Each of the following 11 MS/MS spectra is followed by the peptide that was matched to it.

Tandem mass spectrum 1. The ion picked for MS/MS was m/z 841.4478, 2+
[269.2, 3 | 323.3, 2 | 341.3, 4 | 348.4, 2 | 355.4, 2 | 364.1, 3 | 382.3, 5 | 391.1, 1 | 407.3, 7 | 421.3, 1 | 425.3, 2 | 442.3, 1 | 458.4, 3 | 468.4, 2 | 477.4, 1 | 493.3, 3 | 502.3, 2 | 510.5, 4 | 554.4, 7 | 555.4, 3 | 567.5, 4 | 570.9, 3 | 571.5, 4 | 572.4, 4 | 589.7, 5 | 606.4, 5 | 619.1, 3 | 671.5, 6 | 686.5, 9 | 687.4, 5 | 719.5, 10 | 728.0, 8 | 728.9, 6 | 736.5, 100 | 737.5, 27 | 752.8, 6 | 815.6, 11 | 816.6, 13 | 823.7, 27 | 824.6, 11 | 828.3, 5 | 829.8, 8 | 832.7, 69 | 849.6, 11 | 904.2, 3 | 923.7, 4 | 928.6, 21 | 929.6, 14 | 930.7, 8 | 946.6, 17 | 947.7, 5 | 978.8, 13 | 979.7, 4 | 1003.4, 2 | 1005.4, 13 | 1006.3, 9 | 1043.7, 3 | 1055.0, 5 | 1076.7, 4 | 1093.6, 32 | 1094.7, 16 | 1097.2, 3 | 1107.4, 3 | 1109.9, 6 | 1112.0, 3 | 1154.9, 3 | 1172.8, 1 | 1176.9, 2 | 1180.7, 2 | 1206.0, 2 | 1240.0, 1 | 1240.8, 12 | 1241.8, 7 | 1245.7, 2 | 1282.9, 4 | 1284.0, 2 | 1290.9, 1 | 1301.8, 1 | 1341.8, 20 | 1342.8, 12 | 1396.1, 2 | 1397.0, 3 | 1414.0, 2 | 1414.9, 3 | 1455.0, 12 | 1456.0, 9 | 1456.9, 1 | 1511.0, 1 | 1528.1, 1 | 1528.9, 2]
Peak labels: 269.2 (y2+), 323.3 (b3-H2O+), 341.3 (b3+), 382.3 (y3+), 493.3 (y4-NH3+), 510.5 (y4+), 571.5 (b5-H2O+), 572.4 (b5-NH3+), 671.5 (y11++), 686.5 (b6-H2O+), 719.5 (y6-NH3+), 728.0 (y12++), 736.5 (y6+), 737.5 (y6+ 13C), 815.6 (b7-H2O+), 816.6 (b7-NH3+), 832.7 (p-H2O++), 849.6 (y7+), 928.6 (b8-H2O+), 929.6 (b8-H2O+ 13C), 946.6 (b8+), 947.7 (b8+ 13C), 978.8 (y8+), 979.7 (y8+ 13C), 1043.7 (b9+), 1076.7 (y9-NH3+), 1093.6 (y9+), 1094.7 (y9+ 13C), 1240.8 (y10+), 1241.8 (y10+ 13C), 1282.9 (b11-H2O+), 1284.0 (b11-H2O+ 13C), 1341.8 (y11+), 1342.8 (y11+ 13C), 1455.0 (y12+), 1456.0 (y12+ 13C)
Call: QVITFDELPEQLNK[Label:13C(6)15N(2)] 99%

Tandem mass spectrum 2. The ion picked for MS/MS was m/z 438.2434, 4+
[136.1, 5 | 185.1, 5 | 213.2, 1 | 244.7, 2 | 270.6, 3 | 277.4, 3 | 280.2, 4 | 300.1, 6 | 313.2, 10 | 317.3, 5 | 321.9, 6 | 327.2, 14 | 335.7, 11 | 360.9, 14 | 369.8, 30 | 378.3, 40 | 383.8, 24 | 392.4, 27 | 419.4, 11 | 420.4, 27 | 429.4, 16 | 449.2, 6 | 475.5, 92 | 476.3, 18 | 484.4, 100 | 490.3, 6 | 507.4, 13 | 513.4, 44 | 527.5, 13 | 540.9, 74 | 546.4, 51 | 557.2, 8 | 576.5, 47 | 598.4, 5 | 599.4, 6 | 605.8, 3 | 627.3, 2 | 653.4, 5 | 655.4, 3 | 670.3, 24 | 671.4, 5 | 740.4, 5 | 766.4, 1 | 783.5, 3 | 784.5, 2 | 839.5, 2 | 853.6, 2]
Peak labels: 136.1 (imm. Y), 280.2 (a3+), 300.1 (b5++), 335.7 (b6++), 360.9 (y9+++), 392.4 (b7++), 420.4 (y7++), 484.4 (y8++), 490.3 (y4+), 527.5 (y13+++), 540.9 (y9++), 576.5 (y10++), 599.4 (b5+), 627.3 (y5+), 653.4 (b6-NH3+), 670.3 (b6+), 671.4 (b6+ 13C), 740.4 (y6+), 783.5 (b7+), 784.5 (b7+ 13C), 839.5 (y7+)
Call: GLHYQALQVLHTYAK[Label:13C(6)15N(2)] 99%

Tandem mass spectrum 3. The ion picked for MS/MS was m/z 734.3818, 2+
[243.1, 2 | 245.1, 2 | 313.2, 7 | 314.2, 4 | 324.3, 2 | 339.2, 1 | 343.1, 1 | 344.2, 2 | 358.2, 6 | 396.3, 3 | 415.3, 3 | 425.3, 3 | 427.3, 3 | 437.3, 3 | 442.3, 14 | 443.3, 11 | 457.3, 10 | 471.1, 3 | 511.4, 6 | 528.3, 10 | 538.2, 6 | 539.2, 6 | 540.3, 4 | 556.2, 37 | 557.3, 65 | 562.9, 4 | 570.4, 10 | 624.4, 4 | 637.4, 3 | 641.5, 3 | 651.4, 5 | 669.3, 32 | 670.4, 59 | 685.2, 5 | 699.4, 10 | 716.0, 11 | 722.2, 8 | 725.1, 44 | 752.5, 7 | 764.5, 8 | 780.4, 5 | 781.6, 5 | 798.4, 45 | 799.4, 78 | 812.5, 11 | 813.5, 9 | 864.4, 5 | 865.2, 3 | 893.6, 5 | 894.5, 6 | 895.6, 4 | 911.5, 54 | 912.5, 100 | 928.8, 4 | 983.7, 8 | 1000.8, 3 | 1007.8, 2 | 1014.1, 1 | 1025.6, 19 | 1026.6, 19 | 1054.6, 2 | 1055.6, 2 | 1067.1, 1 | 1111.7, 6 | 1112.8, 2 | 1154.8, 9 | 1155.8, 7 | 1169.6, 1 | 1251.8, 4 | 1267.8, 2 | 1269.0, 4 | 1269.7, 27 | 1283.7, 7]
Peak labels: 313.2 (y2+), 314.2 (b3+), 415.3 (a4+), 442.3 (y3+), 443.3 (b4+), 528.3 (a5+), 556.2 (b5+), 557.3 (y4+), 641.5 (a6+), 651.4 (b6-H2O+), 669.3 (b6+), 670.4 (y5+), 725.1 (p-H2O++), 780.4 (b7-H2O+), 798.4 (b7+), 799.4 (y6+), 893.6 (b8-H2O+), 911.5 (b8+), 912.5 (y7+), 1025.6 (y8+), 1026.6 (b9+), 1154.8 (y9+), 1251.8 (y10-H2O+), 1269.7 (y10+), 1283.7 (b11+)
Call: VVDEILELDEQR[Label:13C(6)15N(4)] 99%

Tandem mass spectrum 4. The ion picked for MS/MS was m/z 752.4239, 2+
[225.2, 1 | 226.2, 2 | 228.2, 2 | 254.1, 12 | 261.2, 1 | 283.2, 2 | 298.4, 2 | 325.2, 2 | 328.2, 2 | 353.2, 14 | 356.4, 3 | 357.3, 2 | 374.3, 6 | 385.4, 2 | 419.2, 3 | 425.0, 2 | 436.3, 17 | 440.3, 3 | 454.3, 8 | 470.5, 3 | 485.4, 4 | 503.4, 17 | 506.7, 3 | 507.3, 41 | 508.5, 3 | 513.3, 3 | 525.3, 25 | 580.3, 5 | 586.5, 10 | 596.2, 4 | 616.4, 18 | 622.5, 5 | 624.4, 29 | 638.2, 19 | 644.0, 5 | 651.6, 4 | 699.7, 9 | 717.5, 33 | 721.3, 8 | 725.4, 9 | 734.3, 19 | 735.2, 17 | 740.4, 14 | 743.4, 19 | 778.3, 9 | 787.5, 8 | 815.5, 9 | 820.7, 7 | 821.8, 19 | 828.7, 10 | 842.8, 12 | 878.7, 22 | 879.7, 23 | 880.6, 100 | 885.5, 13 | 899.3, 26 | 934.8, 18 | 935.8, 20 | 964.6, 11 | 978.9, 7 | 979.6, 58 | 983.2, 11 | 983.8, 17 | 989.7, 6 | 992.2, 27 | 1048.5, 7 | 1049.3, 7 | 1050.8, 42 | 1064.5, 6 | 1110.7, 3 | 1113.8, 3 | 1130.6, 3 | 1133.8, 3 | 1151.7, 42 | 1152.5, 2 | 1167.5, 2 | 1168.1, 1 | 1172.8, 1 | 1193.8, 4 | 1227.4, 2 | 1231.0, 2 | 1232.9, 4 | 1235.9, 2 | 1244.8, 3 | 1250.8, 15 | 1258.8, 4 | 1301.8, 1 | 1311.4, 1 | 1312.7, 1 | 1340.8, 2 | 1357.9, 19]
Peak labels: 226.2 (a2+), 228.2 (y2-H2O+), 254.1 (b2+), 353.2 (b3+), 356.4 (y3-H2O+), 374.3 (y3+), 436.3 (b4-H2O+), 454.3 (b4+), 485.4 (y4-H2O+), 503.4 (y4+), 507.3 (b5-H2O+), 525.3 (b5+), 616.4 (y5+), 624.4 (b6+), 717.5 (y6+), 743.4 (p-H2O++), 787.5 (b7+), 880.6 (y7+), 979.6 (y8+), 1050.8 (y9+), 1113.8 (b10-NH3+), 1130.6 (b10+), 1133.8 (y10-H2O+), 1151.7 (y10+), 1232.9 (y11-H2O+), 1250.8 (y11+), 1258.8 (b11+), 1340.8 (b12-NH3+), 1357.9 (b12+)
Call: [Delta:H(2)C(2)]-LNVTAVYTIEQVK 90%

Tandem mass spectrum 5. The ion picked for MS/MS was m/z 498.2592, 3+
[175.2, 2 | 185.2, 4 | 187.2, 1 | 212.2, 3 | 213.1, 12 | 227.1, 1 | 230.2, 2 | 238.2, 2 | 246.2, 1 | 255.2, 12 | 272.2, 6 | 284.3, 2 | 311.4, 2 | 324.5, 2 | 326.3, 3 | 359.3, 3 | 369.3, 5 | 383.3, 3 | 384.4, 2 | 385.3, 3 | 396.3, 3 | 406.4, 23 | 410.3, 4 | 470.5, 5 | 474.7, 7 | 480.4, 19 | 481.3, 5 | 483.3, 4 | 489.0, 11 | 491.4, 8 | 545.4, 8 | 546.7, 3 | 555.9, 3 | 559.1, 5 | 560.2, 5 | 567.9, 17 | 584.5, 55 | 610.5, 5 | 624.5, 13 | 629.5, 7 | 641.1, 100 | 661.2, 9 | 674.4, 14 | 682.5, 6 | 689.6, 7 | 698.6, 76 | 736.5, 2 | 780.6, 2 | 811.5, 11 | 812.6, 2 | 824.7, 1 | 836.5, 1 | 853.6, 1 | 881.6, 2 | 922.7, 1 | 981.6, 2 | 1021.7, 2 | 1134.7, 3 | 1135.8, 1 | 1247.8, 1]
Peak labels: 185.2 (a2+), 213.1 (b2+), 326.3 (b3+), 359.3 (y3+), 383.3 (b4+), 406.4 (y7++), 410.3 (b8++), 470.5 (y4-H2O+), 474.7 (b9++), 491.4 (y9++), 545.4 (y5+), 555.9 (y10++), 567.9 (b11++), 584.5 (y11++), 624.5 (b12++), 641.1 (y12++), 674.4 (y6+), 682.5 (b7+), 689.6 (y13-H2O++), 698.6 (y13++), 811.5 (y7+), 812.6 (y7+ 13C), 981.6 (y9+), 1134.7 (b11+), 1135.8 (b11+ 13C)
Call: PDIGEGIHEGEIVK 99%

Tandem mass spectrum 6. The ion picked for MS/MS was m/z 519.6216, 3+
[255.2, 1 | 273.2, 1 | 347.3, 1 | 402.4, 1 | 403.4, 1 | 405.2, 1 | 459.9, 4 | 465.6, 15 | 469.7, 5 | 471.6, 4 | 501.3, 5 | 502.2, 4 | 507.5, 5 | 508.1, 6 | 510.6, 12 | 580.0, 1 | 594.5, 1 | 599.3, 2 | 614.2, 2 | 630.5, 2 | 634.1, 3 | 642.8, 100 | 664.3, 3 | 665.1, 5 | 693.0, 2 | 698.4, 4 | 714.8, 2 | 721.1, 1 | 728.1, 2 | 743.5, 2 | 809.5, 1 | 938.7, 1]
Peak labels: 465.6 (y12-H2O+++), 469.7 (y8++), 630.5 (b12++), 634.1 (y11-H2O++), 642.8 (y11++)
Call: GSQPLK[Label:13C(6)15N(2)]PLNDSNLR[Label:13C(6)15N(4)] 90%

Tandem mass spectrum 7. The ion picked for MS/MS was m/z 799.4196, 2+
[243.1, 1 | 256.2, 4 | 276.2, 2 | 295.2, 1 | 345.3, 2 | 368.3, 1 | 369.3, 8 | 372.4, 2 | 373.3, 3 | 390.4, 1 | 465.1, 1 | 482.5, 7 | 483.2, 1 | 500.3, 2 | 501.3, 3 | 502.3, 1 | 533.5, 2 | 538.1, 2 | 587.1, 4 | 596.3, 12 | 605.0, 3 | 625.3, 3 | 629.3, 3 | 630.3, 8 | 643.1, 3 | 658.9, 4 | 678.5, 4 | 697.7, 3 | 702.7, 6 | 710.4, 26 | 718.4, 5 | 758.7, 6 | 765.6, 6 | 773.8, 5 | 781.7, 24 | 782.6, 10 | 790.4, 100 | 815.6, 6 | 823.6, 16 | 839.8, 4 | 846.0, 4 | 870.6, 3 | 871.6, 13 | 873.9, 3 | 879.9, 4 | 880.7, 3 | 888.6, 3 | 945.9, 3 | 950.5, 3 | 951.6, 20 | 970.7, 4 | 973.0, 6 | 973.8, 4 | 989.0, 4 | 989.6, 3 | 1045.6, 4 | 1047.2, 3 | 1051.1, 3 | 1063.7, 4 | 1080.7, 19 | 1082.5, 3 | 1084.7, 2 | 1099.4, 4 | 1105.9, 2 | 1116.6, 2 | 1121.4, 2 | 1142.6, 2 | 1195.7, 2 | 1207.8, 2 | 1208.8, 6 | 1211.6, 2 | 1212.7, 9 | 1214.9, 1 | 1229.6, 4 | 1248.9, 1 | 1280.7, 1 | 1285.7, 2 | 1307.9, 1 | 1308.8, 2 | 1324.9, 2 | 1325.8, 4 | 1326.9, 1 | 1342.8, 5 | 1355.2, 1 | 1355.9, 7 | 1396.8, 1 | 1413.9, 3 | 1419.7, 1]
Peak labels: 256.2 (y2+), 369.3 (y3+), 373.3 (b3-NH3+), 482.5 (y4+), 501.3 (b4-NH3+), 502.3 (b4-NH3+ 13C), 596.3 (y5+), 605.0 (y10++), 629.3 (b5-H2O+), 630.3 (b5-NH3+), 678.5 (y11++), 710.4 (y6+), 790.4 (p-H2O++), 823.6 (y7+), 870.6 (b7-H2O+), 871.6 (b7-NH3+), 888.6 (b7+), 951.6 (y8+), 1063.7 (y9-NH3+), 1080.7 (y9+), 1116.6 (b9+), 1208.8 (y10+), 1212.7 (b10-NH3+), 1229.6 (b10+), 1325.8 (b11-NH3+), 1326.9 (b11-NH3+ 13C), 1342.8 (b11+), 1355.9 (y11+), 1413.9 (b12+)
Call: QNFQEQLNNLIAR[Label:13C(6)15N(4)] 99%

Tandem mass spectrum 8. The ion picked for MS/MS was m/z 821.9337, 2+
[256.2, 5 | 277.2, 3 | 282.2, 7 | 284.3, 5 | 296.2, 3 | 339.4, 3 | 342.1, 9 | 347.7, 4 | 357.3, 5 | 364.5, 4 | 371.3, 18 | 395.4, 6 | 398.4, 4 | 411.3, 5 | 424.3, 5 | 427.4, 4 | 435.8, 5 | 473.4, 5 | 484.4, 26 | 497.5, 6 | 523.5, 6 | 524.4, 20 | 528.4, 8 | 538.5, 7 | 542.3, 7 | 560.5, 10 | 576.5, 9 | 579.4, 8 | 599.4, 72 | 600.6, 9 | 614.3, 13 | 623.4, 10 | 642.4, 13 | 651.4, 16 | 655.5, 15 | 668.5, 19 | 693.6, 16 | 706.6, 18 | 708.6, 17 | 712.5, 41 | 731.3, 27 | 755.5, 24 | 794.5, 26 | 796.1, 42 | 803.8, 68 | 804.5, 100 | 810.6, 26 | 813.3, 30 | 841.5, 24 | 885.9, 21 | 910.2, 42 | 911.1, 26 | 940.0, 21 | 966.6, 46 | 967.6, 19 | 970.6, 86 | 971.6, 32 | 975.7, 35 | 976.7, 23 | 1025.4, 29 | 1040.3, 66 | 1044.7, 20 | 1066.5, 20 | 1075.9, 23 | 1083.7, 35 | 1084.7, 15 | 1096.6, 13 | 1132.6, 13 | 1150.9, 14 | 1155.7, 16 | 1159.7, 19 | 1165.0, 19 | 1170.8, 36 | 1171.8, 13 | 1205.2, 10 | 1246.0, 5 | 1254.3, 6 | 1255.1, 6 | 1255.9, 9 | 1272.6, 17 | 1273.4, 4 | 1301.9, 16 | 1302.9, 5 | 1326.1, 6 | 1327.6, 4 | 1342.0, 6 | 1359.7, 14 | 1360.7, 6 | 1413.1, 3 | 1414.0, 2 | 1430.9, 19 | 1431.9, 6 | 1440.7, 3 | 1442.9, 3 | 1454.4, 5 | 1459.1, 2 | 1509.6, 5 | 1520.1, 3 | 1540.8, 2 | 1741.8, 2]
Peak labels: 284.3 (y2+), 371.3 (y3+), 473.4 (b4+), 484.4 (y4+), 542.3 (b5-H2O+), 560.5 (b5+), 599.4 (y5+), 600.6 (y5+ 13C), 642.4 (y11-H2O++), 651.4 (y11++), 655.5 (b6-H2O+), 712.5 (y6+), 813.3 (p-H2O++), 841.5 (y7+), 970.6 (y8+), 971.6 (y8+ 13C), 1044.7 (b9+), 1083.7 (y9+), 1084.7 (y9+ 13C), 1159.7 (b10+), 1170.8 (y10+), 1171.8 (y10+ 13C), 1272.6 (b11+), 1301.9 (y11+), 1302.9 (y11+ 13C), 1359.7 (b12+), 1360.7 (b12+ 13C), 1430.9 (y12+), 1431.9 (y12+ 13C), 1440.7 (b13-H2O+)
Call: VLEMSIEELDLSVR[Label:13C(6)15N(4)] 99%

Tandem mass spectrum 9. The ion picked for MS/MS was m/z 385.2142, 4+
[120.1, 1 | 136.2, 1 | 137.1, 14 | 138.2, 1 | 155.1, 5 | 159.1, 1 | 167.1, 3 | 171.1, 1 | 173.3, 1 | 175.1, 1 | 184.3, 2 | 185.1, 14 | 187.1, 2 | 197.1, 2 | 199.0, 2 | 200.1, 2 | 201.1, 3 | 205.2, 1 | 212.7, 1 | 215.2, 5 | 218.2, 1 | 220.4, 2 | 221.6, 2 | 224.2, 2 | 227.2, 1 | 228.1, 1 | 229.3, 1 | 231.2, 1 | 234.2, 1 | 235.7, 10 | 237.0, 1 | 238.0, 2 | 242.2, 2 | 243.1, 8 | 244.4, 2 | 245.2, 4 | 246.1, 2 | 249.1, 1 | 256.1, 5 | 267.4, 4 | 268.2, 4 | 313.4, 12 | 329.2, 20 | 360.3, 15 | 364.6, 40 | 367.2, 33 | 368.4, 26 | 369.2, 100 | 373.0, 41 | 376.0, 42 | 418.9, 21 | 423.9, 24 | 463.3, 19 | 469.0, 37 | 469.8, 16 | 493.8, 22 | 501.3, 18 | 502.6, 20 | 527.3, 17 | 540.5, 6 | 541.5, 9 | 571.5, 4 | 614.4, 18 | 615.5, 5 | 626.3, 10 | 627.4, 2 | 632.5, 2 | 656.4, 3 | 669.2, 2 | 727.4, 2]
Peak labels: 167.1 (y1-H2O+), 185.1 (y1+), 256.1 (a2+), 329.2 (y3+), 369.2 (a3+), 373.0 (y7-H2O++), 418.9 (y11+++), 493.8 (y9-H2O++), 502.6 (y9++), 571.5 (y10++), 626.3 (y6+), 627.4 (y6+ 13C)
Call: M[Oxidation]K[Label:13C(6)15N(2)]LHELK[Label:13C(6)15N(2)]PAEGSR[Label:13C(6)15N(4)] 95%

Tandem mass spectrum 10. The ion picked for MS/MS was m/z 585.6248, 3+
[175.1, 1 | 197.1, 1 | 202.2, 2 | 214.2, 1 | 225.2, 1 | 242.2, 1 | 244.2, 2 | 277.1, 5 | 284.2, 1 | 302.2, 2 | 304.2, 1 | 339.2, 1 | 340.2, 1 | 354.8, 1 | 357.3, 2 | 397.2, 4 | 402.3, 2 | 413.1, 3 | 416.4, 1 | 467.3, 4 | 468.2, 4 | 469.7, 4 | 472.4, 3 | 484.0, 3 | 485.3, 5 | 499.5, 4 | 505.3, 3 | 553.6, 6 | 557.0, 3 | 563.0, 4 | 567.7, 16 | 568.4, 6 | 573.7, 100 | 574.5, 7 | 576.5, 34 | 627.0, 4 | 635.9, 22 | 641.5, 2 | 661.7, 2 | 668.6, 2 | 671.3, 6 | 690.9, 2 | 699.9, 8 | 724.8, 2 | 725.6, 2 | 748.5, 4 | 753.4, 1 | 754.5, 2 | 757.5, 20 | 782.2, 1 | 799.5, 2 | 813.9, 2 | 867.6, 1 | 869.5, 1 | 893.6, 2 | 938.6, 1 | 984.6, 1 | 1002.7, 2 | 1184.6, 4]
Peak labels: 277.1 (y4++), 357.3 (b3+), 397.2 (b4-NH3+), 469.7 (b10-H2O++), 485.3 (b5+), 557.0 (y9++), 568.4 (b6-H2O+), 576.5 (y10-H2O++), 627.0 (y11-H2O++), 635.9 (y11++), 671.3 (y12++), 699.9 (y13++), 748.5 (y14-H2O++), 757.5 (y14++), 799.5 (y6+), 1184.6 (b12-H2O+)
Call: QIDGATGQNAMN[Deamidated]HIKR 95%

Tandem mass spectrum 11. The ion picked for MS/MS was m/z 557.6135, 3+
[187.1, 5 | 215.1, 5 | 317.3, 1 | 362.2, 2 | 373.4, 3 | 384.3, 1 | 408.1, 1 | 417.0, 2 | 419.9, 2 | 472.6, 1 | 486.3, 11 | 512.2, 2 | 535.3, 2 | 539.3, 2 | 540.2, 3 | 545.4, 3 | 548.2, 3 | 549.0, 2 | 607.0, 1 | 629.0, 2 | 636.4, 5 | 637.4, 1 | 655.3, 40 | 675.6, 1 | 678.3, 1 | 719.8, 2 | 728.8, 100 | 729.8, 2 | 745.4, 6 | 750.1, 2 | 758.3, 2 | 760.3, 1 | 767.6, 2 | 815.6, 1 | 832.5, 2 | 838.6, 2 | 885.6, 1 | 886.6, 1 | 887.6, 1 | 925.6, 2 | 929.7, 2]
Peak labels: 187.1 (a2+), 215.1 (b2+), 362.2 (b3+), 486.3 (y12+++), 535.3 (y4+), 655.3 (y11++), 728.8 (y12++), 832.5 (b7-NH3+)
Call: TLFPYINEASENHK[Label:13C(6)15N(2)] 90%

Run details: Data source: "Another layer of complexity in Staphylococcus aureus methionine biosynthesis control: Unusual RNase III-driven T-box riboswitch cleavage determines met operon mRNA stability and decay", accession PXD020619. Species of origin: Staphylococcus aureus subsp. aureus str. Newman. Proteolysis was carried out with trypsin. Fragment m/z values are accurate only to about 0.5.